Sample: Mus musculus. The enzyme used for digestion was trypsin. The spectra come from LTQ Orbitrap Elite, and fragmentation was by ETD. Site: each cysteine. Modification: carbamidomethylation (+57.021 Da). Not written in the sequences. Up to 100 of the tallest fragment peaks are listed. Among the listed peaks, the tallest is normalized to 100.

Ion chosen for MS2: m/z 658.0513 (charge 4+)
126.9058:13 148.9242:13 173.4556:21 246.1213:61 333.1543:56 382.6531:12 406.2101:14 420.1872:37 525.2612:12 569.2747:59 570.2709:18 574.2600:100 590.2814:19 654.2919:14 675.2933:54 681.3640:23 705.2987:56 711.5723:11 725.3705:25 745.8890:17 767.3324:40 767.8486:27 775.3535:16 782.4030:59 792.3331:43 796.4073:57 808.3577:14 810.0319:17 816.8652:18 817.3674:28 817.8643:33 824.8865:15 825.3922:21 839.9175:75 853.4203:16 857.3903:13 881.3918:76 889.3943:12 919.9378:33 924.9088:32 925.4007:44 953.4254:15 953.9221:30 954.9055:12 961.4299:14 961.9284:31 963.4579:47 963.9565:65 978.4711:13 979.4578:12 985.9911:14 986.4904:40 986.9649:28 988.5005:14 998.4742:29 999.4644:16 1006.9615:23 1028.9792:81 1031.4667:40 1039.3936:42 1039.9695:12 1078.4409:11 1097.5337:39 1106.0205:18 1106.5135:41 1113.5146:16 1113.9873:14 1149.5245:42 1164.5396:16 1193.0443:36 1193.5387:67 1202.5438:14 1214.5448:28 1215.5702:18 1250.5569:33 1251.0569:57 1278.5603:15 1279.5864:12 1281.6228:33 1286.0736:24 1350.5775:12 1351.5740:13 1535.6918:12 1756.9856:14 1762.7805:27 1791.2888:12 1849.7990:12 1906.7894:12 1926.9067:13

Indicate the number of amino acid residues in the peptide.
It contains 24 residues.

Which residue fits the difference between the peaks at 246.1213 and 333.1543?
Taking the difference yields 87.0330, in agreement with serine (S), residue mass 87.0320.

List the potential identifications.
WTTYRGSEVSPRPGSCSMGPSSDK
Probability correct: 0.98

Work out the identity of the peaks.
{"z6": 574.2600, "c18^2": 1028.9792, "z17^2": 881.3918, "c15^2": 839.9175, "c22^2 isotope": 1193.5387, "c17^2 isotope": 963.9565, "z2": 246.1213, "c6": 782.4030, "c4": 569.2747, "c23^2 isotope": 1251.0569, "c14^2": 796.4073, "z3": 333.1543, "z7": 705.2987, "z13^2": 675.2933, "c17^2": 963.4579, "z8": 792.3331, "c21^2": 1149.5245, "z10": 1039.3936, "c20^2 isotope": 1106.5135, "z15^2": 767.3324, "z20^2": 1031.4667, "c9": 1097.5337, "z4": 420.1872, "c22^2": 1193.0443, "z16^2 2nd isotope": 817.8643, "c23^2": 1250.5569, "c16^2": 919.9378, "c11": 1281.6228, "z18^2": 924.9088, "z19^2 isotope": 953.9221, "c8": 998.4742, "z16^2 isotope": 817.3674, "z17+H": 1762.7805, "c5": 725.3705, "y6": 590.2814, "z16^2": 816.8652, "c20^2": 1106.0205, "z19^2": 953.4254, "c3": 406.2101, "y8": 808.3577, "z13+H isotope": 1351.5740, "z13+H": 1350.5775}

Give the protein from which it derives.
Semaphorin-4A (Sema4a, Q62178), residues 364 to 387.

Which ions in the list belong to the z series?
z2, z3, z4, z6, z7, z8, z10, z13, z15, z16, z17, z18, z19 and z20.

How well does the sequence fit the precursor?
We calculate m/z 658.0497, so the error is +2.4 ppm.